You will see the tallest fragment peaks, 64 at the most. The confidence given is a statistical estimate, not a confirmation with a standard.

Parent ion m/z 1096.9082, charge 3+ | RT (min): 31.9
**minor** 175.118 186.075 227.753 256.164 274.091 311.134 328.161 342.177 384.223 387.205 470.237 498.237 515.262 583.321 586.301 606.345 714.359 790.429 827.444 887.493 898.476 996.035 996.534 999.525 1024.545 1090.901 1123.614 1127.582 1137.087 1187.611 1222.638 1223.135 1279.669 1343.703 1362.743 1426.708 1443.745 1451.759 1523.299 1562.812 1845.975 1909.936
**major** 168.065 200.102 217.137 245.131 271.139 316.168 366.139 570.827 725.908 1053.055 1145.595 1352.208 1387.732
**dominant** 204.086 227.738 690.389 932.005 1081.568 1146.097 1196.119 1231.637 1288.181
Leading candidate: MLAAQAQLATQGGGQPSVEAPAAPRPTATQLTR (high)
Precursor mass error: -0.5 ppm
Share of listed intensity explained: 80%
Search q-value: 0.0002
Assigned peaks: y(22)^2+ at 1081.568, y(18)^2+ at 932.005, y(24)^2+ at 1196.119, y(25)^2+ at 1231.637, y(13)^2+ at 690.389, y(23)^2+ M+1 at 1146.097, y(26)^2+ at 1288.181, y(28)^2+ at 1387.732, y(14)^2+ at 725.908, y(27)^2+ at 1352.208, y(21)^2+ at 1053.055, b(2) at 245.131, b(3) at 316.168, y(23)^2+ at 1145.595, a(2) at 217.137, internal AQ at 200.102, y(10)^2+ at 570.827, internal AAQ at 271.139, b(15) at 1426.708, b(8) at 827.444, y(20)^2+ at 1024.545, y(13)-NH3 at 1362.743, y(29)^2+ at 1451.759, y(23)-NH3^2+ at 1137.087, b(6) at 586.301, y(1) at 175.118, b(4) at 387.205, b(11) at 1127.582, b(7) at 714.359, y(27)-NH3^2+ at 1343.703, b(5) at 515.262, y(11)^2+ at 606.345, y(10)-NH3 at 1123.614, b(9) at 898.476, precursor-H2O^3+ at 1090.901, y(25)-NH3^2+ at 1223.135, y(8) at 887.493, internal AAQA at 342.177, y(19)^2+ M+1 at 996.534, internal QAQ at 328.161, y(18)-NH3 at 1845.975, internal LAAQ at 384.223, y(26)-NH3^2+ at 1279.669, b(5)-NH3 at 498.237, y(24)-NH3^2+ at 1187.611, b(10) at 999.525, b(20) at 1909.936, y(15)-NH3 at 1562.812, y(19)^2+ at 996.035, internal LAA at 256.164, y(25)-H2O^2+ at 1222.638

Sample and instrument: The enzyme used for digestion was trypsin. Fragmentation by HCD.